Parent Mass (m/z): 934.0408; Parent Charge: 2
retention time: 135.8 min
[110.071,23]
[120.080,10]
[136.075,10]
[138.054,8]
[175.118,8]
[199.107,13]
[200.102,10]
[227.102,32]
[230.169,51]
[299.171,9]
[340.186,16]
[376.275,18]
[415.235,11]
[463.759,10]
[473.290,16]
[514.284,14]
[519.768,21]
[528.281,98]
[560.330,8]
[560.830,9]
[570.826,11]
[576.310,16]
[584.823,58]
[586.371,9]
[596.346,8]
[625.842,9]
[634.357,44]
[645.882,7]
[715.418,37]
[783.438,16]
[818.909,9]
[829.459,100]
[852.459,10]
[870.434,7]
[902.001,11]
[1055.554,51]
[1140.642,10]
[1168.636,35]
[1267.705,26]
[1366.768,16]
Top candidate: K(+229.16)DIENPEIVVQAAVL
Confidence in the match: 55%
Other possibilities: (+229.16)-KDIENPEIVVQAAVL [40%]
The peaks do not settle the modification site.
Protein: Pyridoxal kinase (PDXK, A0ABI7XNQ4); Residues: 298-312; Neutral mass: 1866.067 Da
What each peak is, taking the likeliest candidate:
[110.071,23] [unknown]
[120.080,10] [unknown]
[136.075,10] [unknown]
[138.054,8] [unknown]
[175.118,8] [unknown]
[199.107,13] [PE-CO internal]
[200.102,10] [QA internal]
[227.102,32] [PE internal]
[230.169,51] [whole tag]
[299.171,9] [VQA internal]
[340.186,16] [PEI internal]
[376.275,18] [unknown]
[415.235,11] [unknown]
[463.759,10] [unknown]
[473.290,16] [b2]
[514.284,14] [unknown]
[519.768,21] [b7-NH3^2]
[528.281,98] [b7^2]
[560.330,8] [unknown]
[560.830,9] [unknown]
[570.826,11] [unknown]
[576.310,16] [b8-NH3^2]
[584.823,58] [b8^2]
[586.371,9] [b3]
[596.346,8] [unknown]
[625.842,9] [b9-NH3^2]
[634.357,44] [b9^2]
[645.882,7] [unknown]
[715.418,37] [b4]
[783.438,16] [b12^2]
[818.909,9] [unknown]
[829.459,100] [b5]
[852.459,10] [unknown]
[870.434,7] [unknown]
[902.001,11] [unknown]
[1055.554,51] [b7]
[1140.642,10] [a8]
[1168.636,35] [b8]
[1267.705,26] [b9]
[1366.768,16] [b10]

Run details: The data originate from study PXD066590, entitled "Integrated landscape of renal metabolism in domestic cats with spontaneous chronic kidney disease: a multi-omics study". The sample is from Felis catus. Recorded for this sample: material: kidney cortex. The protease here was trypsin. The instrument in this experiment was Orbitrap Fusion Lumos.